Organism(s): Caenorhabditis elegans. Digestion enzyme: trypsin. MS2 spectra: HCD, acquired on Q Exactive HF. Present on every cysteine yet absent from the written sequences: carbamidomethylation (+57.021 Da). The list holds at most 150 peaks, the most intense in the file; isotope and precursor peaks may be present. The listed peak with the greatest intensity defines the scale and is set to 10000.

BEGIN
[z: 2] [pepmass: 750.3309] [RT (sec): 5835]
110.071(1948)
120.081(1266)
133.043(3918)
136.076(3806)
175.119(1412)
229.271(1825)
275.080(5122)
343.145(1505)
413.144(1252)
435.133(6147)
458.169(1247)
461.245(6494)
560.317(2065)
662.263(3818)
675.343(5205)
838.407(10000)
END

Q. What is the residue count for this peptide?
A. Peptide length = 12 residues.

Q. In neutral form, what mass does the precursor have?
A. With 1.00728 as the proton mass, (m/z − 1.00728) × 2 = 1498.647 Da.

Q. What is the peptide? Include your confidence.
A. (pyro)-QYCNIYDVGTQR
P(correct): 99%

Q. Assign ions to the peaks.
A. 133.043 = immonium C(cam), 136.076 = immonium Y, 175.119 = y(1), 275.080 = internal-CN, 435.133 = b(3), 461.245 = y(4), 560.317 = y(5), 662.263 = b(5), 675.343 = y(6), 838.407 = y(7)